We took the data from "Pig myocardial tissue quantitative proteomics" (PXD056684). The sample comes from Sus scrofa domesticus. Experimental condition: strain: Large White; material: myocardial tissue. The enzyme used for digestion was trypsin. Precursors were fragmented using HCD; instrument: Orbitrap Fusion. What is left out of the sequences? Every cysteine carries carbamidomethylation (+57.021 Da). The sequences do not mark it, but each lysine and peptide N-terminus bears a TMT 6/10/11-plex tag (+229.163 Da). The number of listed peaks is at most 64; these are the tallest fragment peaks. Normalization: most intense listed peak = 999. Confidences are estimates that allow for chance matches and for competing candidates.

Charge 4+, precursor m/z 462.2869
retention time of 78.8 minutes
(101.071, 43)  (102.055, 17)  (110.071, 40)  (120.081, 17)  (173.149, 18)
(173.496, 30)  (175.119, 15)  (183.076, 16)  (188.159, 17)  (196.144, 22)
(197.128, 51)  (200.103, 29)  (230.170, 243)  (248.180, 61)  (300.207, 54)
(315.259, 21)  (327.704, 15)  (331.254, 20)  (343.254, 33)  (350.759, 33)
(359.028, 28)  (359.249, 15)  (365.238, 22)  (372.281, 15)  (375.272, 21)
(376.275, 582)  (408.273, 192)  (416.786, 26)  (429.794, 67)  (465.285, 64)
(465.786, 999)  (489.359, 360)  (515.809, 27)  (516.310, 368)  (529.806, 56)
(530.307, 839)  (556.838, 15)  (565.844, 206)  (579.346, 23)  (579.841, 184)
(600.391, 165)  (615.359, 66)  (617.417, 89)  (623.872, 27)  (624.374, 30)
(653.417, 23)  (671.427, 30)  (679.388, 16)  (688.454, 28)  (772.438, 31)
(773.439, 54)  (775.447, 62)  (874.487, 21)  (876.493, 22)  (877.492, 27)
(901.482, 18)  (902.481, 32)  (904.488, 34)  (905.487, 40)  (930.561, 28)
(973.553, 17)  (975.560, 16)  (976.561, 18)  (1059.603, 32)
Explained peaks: 376.28 is y1; 489.36 is y2; 617.42 is y3; 688.45 is y4; 343.25 is b1; 350.76 is b2²⁺; 408.27 is b3²⁺; 930.56 is b4; 465.79 is b4²⁺; 1059.60 is b5; 530.31 is b5²⁺; 579.84 is b6²⁺; 615.36 is b7²⁺; 679.39 is b8²⁺; 359.25 is y1-NH3; 600.39 is y3-NH3; 671.43 is y4-NH3; 315.26 is a1; 200.10 is internal-AQ; 101.07 is imm(Q); 102.06 is imm(E); 230.17 is cleaved tag
Best candidate: LKDDEVAQLK
Confidence in the match: high
PTMs: only the fixed ones | Molecular formula: C74[13C]12H147N16[15N]3O24 | Error: +0.3 ppm | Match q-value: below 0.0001 | Observed mass: 1845.118 Da | Stretches of unproven order: none